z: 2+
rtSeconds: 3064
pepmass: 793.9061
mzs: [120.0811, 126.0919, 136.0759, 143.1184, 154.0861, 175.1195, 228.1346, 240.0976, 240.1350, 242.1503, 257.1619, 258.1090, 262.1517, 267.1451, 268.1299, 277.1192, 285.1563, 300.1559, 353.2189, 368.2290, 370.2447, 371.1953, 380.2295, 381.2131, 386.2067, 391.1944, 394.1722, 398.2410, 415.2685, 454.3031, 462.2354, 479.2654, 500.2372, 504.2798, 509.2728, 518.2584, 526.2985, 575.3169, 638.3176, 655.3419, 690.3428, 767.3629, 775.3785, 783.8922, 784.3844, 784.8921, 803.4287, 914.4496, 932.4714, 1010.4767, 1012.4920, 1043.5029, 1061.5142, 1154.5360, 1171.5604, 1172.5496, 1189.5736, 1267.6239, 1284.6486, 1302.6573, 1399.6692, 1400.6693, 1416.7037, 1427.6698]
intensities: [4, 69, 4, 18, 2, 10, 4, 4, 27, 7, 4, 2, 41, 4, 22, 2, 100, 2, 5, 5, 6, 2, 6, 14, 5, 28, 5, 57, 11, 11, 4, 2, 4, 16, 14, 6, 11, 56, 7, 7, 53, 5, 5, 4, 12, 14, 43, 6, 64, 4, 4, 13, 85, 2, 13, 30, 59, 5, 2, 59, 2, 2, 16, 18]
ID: [+42.0106]-KNLQEEIDALESR (98%)
Taxon: Homo sapiens; Neutral mass: 1585.798 Da; Stretches of unproven order: none
Peaks accounted for: [(143.1184, "a1"), (175.1195, "y1"), (228.1346, "int. NL"), (240.0976, "int. QE-H2O"), (242.1503, "int. LQ"), (257.1619, "a2"), (258.1090, "int. QE"), (262.1517, "y2"), (267.1451, "b2-H2O"), (268.1299, "b2-NH3"), (285.1563, "b2"), (300.1559, "int. IDA"), (370.2447, "a3"), (371.1953, "int. LQE"), (380.2295, "b3-H2O"), (381.2131, "b3-NH3"), (391.1944, "y3"), (398.2410, "b3"), (500.2372, "int. LQEE"), (504.2798, "y4"), (509.2728, "b4-NH3"), (526.2985, "b4"), (575.3169, "y5"), (638.3176, "b5-NH3"), (655.3419, "b5"), (690.3428, "y6"), (767.3629, "b6-NH3"), (784.3844, "b6"), (803.4287, "y7"), (932.4714, "y8"), (1012.4920, "b8"), (1043.5029, "y9-H2O"), (1061.5142, "y9"), (1171.5604, "y10-H2O"), (1172.5496, "y10-NH3"), (1189.5736, "y10"), (1284.6486, "y11-H2O"), (1302.6573, "y11"), (1399.6692, "y12-NH3"), (1400.6693, "y12-NH3 iso1"), (1416.7037, "y12")]

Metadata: The sample under study is from Homo sapiens. Digestion of the proteins employed trypsin. Dissociation method: HCD.